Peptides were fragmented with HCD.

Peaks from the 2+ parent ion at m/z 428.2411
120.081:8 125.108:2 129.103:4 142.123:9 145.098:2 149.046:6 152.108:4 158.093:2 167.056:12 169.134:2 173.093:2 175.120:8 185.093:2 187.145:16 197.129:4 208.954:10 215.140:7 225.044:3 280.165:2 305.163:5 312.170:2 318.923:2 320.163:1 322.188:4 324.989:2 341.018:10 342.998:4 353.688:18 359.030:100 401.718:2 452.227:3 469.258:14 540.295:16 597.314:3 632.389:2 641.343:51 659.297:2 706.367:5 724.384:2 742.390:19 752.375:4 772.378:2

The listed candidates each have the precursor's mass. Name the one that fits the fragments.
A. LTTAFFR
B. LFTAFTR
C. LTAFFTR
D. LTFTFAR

Option A. Tally of matched b and y ions: 7 for A, 2 for B, 4 for C and 4 for D.

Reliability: firm
Peaks accounted for:
175.120  y1
322.188  y2
469.258  y3
540.295  y4
641.343  y5
742.390  y6
215.140  b2
158.093  y1-NH3
305.163  y2-NH3
452.227  y3-NH3
312.170  y5-H2O++
724.384  y6-H2O
197.129  b2-H2O
187.145  a2
145.098  internal TA-CO
173.093  internal TA
320.163  internal TAF
120.081  imm. F